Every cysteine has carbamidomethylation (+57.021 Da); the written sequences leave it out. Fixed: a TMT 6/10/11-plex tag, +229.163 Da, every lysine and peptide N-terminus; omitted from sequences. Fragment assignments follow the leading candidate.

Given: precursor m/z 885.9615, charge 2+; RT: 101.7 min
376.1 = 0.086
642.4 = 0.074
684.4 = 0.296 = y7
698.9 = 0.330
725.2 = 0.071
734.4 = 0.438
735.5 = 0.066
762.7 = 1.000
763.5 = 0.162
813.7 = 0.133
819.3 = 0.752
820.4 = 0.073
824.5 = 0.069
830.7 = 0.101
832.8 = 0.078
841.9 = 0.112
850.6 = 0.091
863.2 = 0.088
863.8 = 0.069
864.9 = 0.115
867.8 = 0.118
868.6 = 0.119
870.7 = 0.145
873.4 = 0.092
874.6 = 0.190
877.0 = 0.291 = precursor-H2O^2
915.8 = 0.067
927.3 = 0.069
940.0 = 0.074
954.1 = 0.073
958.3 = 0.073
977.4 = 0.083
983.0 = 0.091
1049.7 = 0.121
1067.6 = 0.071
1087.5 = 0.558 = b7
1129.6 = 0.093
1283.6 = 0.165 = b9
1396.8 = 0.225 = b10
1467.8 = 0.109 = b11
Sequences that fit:
  FGPYYTEPVIAGLD	90%
Modified residues: only the fixed ones; Calculated mass: 1769.9079 Da; Precursor error: +0.3 ppm; Intensity explained: 23%; From protein: Proteasome subunit beta type-3 (Psmb3, Q9R1P1); Position in protein: 100-113; Species: Mus musculus; Peptide ends: one end was not made by the enzyme; Residues the ladder does not order: F1-E7, P8-V9, G12-D14

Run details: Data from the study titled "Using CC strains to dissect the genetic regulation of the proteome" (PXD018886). The sample comes from Mus musculus. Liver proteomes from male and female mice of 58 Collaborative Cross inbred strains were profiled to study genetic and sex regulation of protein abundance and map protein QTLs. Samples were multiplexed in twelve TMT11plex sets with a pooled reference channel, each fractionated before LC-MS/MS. Recorded for this sample: material: liver; strain: Collaborative Cross inbred strains (mixed); mixed: 10 Collaborative Cross mice of both sexes plus pooled reference channel. Protease used: trypsin. Precursors were fragmented using CID; instrument: Orbitrap Fusion Lumos. Low-resolution MS/MS; allow 0.5 m/z on fragment masses.